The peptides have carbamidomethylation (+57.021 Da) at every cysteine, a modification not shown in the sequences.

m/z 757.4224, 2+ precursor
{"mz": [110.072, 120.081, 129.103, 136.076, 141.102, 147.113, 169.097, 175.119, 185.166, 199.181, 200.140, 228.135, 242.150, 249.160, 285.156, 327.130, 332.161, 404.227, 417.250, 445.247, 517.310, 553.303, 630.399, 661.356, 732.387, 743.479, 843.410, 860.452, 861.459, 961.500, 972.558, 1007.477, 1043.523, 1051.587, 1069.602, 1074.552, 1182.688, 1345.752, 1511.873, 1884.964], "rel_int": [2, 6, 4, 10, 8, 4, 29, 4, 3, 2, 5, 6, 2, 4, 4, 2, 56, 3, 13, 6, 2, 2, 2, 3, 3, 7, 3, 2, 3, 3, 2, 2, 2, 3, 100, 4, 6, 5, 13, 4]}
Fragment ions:
  175.12 y1 +R
  404.23 y4 +AAS
  517.31 y5 +I
  630.40 y6 +L
  743.48 y7 +L
  972.56 y9 +ND
  1069.60 y10 +P
  1182.69 y11 +I
  1345.75 y12 +Y
  169.10 b2 +PA
  332.16 b3 +Y
  445.25 b4 +I
  1051.59 y10-H2O
  141.10 a2
  417.25 a4
  327.13 int PND
  553.30 int PNDLL
  136.08 Y immonium
Peptide matches:
#1 PAYIPNDLLIAASR [very high]
Monoisotopic mass: 1512.8300 Da | Precursor error: +0.1 ppm | Intensity explained: 76% | Bond coverage: 9 of 13 | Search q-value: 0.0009 | Organism: Trypanosoma brucei | Neutral mass: 1512.830 Da

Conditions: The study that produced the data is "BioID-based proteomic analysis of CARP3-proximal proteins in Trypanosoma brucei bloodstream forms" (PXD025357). Sample: Trypanosoma brucei. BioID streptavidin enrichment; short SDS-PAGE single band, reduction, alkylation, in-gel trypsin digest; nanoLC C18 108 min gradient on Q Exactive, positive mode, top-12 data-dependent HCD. Conditions of this sample: material: cells; time: bloodstream form. Digested with trypsin. The experiment used Q Exactive as its mass spectrometer. The peak lists were processed by MaxQuant, which moves fragments of known charge to their 1+ m/z.